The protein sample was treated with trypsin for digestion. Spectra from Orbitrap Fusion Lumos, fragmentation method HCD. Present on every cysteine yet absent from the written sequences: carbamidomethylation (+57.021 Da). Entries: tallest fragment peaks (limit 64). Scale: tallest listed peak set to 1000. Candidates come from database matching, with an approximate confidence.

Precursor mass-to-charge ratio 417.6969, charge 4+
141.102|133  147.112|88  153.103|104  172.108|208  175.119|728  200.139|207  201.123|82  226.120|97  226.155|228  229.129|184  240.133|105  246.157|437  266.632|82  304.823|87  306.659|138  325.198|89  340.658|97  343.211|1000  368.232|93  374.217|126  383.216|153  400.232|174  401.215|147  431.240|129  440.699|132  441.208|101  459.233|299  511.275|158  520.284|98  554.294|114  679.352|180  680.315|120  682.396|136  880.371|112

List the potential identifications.
GRGSTISEAECHHAR (secure, 99%)

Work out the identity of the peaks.
175.119 = y1+ | 229.129 = y2-NH3+ | 246.157 = y2+ | 340.658 = y5++ | 383.216 = y3+ | 431.240 = a5+ | 440.699 = y7++ | 459.233 = b5+ | 520.284 = y4+ | 554.294 = b6-H2O+ | 680.315 = y5+ | 880.371 = y7+

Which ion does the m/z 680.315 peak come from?
m/z 680.315, ion y5+, the last 5 residues (CHHAR), charge 1+.